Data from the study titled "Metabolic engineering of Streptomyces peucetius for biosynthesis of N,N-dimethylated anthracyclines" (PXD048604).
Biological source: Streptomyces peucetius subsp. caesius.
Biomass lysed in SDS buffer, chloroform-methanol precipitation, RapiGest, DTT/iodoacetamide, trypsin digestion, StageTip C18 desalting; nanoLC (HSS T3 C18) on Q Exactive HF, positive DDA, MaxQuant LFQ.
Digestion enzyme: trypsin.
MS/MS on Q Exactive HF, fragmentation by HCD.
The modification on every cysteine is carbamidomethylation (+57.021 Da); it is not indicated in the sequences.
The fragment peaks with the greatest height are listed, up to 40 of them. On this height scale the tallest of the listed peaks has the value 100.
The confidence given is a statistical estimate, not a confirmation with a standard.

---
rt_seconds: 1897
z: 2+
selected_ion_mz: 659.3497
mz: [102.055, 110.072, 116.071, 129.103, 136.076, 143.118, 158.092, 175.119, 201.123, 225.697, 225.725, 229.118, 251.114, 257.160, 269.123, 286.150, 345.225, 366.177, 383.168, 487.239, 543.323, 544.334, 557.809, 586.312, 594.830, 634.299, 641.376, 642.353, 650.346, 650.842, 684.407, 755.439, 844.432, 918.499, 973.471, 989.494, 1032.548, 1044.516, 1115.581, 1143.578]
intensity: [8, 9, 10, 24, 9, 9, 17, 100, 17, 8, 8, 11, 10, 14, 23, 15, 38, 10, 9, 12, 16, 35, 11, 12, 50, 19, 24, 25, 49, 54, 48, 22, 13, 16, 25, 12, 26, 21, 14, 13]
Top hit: ERNYAPLEAVR
Reliability: very strong
Mods: none | Share of listed intensity explained: 74% | Bond coverage: 10 of 10 | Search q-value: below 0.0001 | Protein's organism: Streptomyces peucetius | Observed mass: 1316.685 Da | Order not shown by the fragments: none
Interpreted peaks: 102.055 a(1), 136.076 immonium Y, 158.092 y(1)-NH3, 175.119 y(1), 257.160 y(2)-NH3, 269.123 b(2)-NH3, 286.150 b(2), 345.225 y(3), 366.177 b(6)²⁺, 383.168 b(3)-NH3, 487.239 b(8)²⁺, 586.312 y(10)-NH3²⁺, 594.830 y(10)²⁺, 634.299 b(5), 650.346 prec-H2O²⁺, 650.842 prec-NH3²⁺, 684.407 y(6), 755.439 y(7), 844.432 b(7), 918.499 y(8), 973.471 b(8), 1032.548 y(9), 1044.516 b(9), 1115.581 a(10), 1143.578 b(10)